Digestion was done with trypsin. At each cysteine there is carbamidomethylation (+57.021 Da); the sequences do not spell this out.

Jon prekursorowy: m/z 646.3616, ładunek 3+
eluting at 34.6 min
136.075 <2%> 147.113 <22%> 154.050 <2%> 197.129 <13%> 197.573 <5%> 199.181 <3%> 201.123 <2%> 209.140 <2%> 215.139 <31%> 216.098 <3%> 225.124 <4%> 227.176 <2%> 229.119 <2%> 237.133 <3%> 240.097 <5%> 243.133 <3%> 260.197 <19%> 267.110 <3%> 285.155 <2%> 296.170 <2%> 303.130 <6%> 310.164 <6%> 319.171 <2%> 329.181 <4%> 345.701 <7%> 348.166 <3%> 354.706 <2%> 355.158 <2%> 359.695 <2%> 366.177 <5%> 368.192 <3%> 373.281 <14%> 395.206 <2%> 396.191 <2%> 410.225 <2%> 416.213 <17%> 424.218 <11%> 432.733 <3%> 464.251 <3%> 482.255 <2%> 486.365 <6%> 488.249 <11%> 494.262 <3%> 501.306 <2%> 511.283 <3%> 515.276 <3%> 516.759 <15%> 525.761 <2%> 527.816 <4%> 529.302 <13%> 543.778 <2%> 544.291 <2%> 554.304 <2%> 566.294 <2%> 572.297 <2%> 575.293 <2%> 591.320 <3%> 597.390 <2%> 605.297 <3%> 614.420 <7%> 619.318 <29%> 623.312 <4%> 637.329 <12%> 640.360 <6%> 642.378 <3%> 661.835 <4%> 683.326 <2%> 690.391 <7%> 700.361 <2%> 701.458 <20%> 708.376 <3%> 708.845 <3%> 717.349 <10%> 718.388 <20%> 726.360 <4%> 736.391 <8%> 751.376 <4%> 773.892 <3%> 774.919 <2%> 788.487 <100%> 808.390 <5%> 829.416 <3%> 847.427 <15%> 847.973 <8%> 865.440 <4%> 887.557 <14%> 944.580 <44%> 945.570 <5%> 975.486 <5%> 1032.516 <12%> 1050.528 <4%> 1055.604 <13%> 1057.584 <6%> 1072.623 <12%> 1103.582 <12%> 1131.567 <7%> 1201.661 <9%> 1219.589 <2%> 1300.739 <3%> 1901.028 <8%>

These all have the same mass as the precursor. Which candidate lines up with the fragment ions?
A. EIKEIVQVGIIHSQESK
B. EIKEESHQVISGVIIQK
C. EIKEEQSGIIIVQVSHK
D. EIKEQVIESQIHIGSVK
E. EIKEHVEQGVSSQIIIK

E: EIKEHVEQGVSSQIIIK. Matched ions (b and y): 3 for A, 3 for B, 3 for C, 3 for D and 22 for E.

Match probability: 99%
Peak identities: 147.11 y1 | 199.18 II-CO internal | 201.12 VE-CO internal | 209.14 HV-CO internal | 215.14 a2 | 216.10 SQ internal | 225.12 b2-H2O | 227.18 II internal | 229.12 VE internal | 237.13 HV internal | 243.13 b2 | 260.20 y2 | 267.11 EH internal | 285.16 QGV internal | 303.13 SSQ internal | 310.16 b5-H2O²⁺ | 319.17 b5²⁺ | 329.18 SQI internal | 348.17 EHV-H2O internal | 359.70 b6-H2O²⁺ | 366.18 EHV internal | 373.28 y3 | 395.21 KEH internal | 416.21 SSQI internal | 424.22 b7-H2O²⁺ | 482.26 b4-H2O | 486.37 y4 | 488.25 b8-H2O²⁺ | 516.76 b9-H2O²⁺ | 525.76 b9²⁺ | 527.82 y10-H2O²⁺ | 566.29 b10-H2O²⁺ | 575.29 b10²⁺ | 597.39 y5-NH3 | 614.42 y5 | 619.32 b5-H2O | 637.33 b5 | 640.36 p-H2O³⁺ | 701.46 y6 | 717.35 b13-H2O²⁺ | 718.39 b6-H2O | 726.36 b13²⁺ | 736.39 b6 | 773.89 b14-H2O²⁺ | 774.92 y14-H2O²⁺ | 788.49 y7 | 847.43 b7-H2O | 847.97 y15²⁺ | 865.44 b7 | 887.56 y8 | 944.58 y9 | 975.49 b8-H2O | 1032.52 b9-H2O | 1050.53 b9 | 1055.60 y10-NH3 | 1072.62 y10 | 1131.57 b10-H2O | 1201.66 y11 | 1219.59 b11-NH3 | 1300.74 y12